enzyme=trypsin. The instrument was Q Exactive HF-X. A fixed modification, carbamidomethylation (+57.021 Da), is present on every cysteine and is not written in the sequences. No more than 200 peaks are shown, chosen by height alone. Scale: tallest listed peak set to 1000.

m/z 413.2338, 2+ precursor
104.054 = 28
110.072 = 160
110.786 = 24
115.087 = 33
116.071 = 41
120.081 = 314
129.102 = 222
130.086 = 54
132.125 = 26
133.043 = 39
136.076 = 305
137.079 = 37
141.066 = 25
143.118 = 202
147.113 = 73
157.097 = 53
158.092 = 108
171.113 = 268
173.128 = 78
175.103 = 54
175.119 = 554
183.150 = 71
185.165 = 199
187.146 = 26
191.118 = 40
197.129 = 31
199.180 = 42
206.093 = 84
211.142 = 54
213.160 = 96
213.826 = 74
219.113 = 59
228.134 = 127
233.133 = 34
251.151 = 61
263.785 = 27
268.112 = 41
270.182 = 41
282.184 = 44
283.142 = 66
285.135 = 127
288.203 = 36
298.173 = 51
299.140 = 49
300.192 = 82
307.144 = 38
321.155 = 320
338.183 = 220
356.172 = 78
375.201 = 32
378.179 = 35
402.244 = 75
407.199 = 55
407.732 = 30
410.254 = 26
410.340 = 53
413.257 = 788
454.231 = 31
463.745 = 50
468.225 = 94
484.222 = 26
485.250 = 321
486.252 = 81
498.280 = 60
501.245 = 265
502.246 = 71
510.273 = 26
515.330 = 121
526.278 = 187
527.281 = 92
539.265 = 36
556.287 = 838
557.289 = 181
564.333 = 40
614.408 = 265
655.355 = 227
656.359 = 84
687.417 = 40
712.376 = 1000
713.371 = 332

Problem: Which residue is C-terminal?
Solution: Residue: arginine (R).

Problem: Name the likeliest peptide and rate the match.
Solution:
1. LGVAFYR 99%

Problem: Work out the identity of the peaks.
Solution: y1 at 175.119, y2 at 338.183, y3 at 485.250, y4 at 556.287, y5 at 655.355, y6 at 712.376, b2 at 171.113, b3 at 270.182, y1-NH3 at 158.092, y2-NH3 at 321.155, y3-NH3 at 468.225, y4-NH3 at 539.265, a2 at 143.118, int GV-CO at 129.102, int GV at 157.097, int AF-CO at 191.118, int AF at 219.113, int GVA at 228.134, int GVAF at 375.201, immonium F at 120.081, immonium Y at 136.076, immonium Y isotope at 137.079, y3 isotope at 486.252, y4 isotope at 557.289, y5 isotope at 656.359

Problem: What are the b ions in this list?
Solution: b2 and b3.

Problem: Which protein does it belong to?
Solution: Ras-related protein Rab-7a (DPMN_118695, A0A9D4GKL0, Dreissena polymorpha), residues 73 to 79.